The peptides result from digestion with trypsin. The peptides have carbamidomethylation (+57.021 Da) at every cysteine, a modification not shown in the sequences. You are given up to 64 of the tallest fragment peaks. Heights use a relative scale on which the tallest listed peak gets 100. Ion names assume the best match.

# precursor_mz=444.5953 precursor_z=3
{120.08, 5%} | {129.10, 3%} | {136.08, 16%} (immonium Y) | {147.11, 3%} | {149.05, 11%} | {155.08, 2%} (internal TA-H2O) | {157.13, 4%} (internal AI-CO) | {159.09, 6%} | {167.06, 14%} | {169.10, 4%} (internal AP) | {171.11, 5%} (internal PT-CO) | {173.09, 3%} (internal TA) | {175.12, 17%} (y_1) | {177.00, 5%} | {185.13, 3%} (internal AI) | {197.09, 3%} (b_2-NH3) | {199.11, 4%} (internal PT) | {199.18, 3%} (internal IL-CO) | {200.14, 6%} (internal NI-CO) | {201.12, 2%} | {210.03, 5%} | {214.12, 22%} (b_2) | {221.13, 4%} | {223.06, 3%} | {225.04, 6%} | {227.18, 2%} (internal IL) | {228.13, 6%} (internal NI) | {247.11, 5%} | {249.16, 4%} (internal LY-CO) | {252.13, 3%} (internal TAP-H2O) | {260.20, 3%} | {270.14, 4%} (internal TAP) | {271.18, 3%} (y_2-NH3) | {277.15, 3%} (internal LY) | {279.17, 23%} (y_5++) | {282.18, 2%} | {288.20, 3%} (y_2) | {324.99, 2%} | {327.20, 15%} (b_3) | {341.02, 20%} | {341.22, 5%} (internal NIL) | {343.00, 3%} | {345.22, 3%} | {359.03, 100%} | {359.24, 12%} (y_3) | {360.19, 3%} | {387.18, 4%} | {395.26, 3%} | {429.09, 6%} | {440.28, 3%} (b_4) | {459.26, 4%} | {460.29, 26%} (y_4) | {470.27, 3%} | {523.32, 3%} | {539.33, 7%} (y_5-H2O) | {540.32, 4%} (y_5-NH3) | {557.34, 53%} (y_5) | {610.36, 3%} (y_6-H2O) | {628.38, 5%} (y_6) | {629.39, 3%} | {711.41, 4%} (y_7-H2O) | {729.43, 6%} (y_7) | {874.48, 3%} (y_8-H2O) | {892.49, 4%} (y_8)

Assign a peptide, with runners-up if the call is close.
VNILYTAPTAIR - confident

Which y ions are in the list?
y1, y2, y3, y4, y5, y6, y7 and y8.

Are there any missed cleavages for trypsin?
None were missed.